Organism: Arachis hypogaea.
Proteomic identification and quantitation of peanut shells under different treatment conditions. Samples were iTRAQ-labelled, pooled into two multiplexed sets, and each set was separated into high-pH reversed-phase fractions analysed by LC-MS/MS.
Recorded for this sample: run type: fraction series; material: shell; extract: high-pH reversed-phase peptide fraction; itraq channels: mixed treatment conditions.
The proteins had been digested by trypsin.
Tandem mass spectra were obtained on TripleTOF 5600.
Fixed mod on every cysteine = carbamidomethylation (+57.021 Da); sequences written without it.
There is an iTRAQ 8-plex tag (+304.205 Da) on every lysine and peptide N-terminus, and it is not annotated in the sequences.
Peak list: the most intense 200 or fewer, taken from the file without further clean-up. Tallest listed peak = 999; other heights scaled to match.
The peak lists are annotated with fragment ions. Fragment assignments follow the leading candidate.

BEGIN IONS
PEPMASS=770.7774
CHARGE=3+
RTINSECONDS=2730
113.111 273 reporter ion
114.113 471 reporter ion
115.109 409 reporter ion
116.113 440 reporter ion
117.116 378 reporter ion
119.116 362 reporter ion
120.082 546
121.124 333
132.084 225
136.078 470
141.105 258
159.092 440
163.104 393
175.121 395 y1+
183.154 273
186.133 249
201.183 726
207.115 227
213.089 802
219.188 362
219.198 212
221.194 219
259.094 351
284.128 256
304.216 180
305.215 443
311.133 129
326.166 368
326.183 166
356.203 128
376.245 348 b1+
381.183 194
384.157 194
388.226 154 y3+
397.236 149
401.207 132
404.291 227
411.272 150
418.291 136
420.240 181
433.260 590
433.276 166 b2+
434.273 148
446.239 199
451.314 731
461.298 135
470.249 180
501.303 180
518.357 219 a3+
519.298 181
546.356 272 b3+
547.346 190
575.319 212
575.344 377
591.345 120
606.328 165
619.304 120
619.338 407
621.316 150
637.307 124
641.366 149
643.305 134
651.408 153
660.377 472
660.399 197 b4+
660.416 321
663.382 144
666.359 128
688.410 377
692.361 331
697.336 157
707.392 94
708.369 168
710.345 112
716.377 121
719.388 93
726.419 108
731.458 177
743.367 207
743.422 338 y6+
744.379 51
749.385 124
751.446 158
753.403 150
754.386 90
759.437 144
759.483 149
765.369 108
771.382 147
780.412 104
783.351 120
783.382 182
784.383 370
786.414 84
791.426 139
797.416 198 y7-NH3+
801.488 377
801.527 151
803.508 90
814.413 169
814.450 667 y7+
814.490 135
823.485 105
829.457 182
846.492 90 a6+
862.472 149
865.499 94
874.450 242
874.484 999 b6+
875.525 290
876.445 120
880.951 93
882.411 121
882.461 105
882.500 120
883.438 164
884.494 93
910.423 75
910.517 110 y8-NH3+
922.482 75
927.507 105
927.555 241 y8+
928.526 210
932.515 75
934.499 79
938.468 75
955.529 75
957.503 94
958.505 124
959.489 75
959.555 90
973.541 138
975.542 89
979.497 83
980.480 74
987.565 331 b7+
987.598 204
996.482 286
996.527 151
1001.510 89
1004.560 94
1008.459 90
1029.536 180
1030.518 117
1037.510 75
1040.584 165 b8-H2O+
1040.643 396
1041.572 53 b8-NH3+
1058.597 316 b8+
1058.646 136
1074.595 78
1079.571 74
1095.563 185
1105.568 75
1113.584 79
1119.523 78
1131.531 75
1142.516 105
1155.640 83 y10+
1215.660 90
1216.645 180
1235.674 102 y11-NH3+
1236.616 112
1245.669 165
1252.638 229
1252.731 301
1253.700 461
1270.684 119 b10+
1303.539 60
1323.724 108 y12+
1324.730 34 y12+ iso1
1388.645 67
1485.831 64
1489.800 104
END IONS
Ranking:
- AGLNVDIAPDLIANQLNVR [0.99]
Calculated mass: 2309.3010 Da | Mass error: +4.1 ppm | Bond coverage: 14 of 18 | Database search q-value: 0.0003 | Order not shown by the fragments: V5-D6, N14-L16, N17-V18